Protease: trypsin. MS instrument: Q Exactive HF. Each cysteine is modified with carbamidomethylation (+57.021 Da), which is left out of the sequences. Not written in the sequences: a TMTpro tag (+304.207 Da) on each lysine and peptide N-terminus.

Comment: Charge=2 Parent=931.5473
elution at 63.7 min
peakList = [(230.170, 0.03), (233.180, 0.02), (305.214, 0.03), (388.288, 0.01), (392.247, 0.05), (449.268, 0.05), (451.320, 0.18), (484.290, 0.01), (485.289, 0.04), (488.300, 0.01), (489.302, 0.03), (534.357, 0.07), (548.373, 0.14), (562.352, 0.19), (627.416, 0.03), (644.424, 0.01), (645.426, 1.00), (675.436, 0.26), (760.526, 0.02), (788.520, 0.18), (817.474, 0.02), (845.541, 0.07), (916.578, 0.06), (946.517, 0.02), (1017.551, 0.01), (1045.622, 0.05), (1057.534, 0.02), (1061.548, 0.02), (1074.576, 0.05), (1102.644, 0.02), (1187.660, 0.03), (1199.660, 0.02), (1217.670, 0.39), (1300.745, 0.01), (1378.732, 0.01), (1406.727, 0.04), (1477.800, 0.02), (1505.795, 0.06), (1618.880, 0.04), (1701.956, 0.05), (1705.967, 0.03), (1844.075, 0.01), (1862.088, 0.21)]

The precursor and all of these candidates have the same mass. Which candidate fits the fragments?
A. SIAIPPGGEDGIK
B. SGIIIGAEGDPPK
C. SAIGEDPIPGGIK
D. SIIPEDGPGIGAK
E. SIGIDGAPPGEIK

B fits best.

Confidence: 0.99
Fragment matches: 645.426 -> y3, 1217.670 -> b10, 675.436 -> b4, 1862.088 -> parent, 562.352 -> b3, 788.520 -> b5, 451.320 -> y1, 548.373 -> y2, 534.357 -> a3, 845.541 -> b6, 916.578 -> b7, 1045.622 -> b8, 449.268 -> b2, 1074.576 -> y8, 392.247 -> b1, 305.214 -> cleaved tag, 627.416 -> y3-H2O, 1187.660 -> y9, 817.474 -> y5, 1102.644 -> b9, 760.526 -> a5, 946.517 -> y6, 1199.660 -> b10-H2O, 1300.745 -> y10, 1017.551 -> y7